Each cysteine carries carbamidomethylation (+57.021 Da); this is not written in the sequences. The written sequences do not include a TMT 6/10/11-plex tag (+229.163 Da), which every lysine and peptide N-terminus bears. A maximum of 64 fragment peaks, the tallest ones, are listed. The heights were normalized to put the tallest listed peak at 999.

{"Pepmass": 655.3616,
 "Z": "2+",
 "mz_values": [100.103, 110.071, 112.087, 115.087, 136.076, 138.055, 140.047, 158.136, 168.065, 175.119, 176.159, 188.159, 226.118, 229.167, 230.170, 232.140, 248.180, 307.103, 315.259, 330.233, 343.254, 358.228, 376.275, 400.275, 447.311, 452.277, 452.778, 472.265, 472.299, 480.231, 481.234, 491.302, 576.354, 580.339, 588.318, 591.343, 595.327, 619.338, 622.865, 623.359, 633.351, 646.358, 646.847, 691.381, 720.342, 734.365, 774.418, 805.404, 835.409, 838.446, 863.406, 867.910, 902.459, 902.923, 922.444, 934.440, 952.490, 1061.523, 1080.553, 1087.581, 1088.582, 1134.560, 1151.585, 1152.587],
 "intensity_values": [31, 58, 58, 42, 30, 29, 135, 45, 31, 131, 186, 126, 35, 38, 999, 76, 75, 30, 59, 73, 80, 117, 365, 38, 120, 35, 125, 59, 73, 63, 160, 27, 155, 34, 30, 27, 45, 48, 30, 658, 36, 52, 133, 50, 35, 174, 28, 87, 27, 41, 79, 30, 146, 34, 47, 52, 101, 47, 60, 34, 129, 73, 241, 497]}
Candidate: QNFDEAK
Confidence: near certain
Mods: only the fixed ones
Chemical formula: C52[13C]8H94N12[15N]2O18
Monoisotopic mass: 1308.7080 Da
Explained intensity: 39%
Cleavages seen: 6 of 6
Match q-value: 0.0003
Protein: Uncharacterized protein (NEMVEDRAFT_v1g207973, A7S7G4)
Stretches of unproven order: none
Fragment ions:
mz,ion
230.170,whole tag
376.275,y(1)+
734.365,b(4)+
576.354,y(3)+
646.847,precursor-NH3++
447.311,y(2)+
358.228,b(1)+
952.490,y(6)+
863.406,b(5)+
330.233,a(1)+
472.265,b(2)+
646.358,precursor-H2O++
934.440,b(6)+
691.381,y(4)+
619.338,b(3)+
838.446,y(5)+
591.343,a(3)+
835.409,a(5)+

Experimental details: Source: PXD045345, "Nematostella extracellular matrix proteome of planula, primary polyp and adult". Biological source: Nematostella vectensis. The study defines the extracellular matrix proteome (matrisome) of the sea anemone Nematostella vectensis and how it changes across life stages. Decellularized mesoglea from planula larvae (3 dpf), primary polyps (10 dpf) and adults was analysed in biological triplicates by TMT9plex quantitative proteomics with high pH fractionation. Sample conditions: material: decellularized mesoglea (extracellular matrix). The proteins underwent trypsin digestion. Instrument for these spectra: Q Exactive.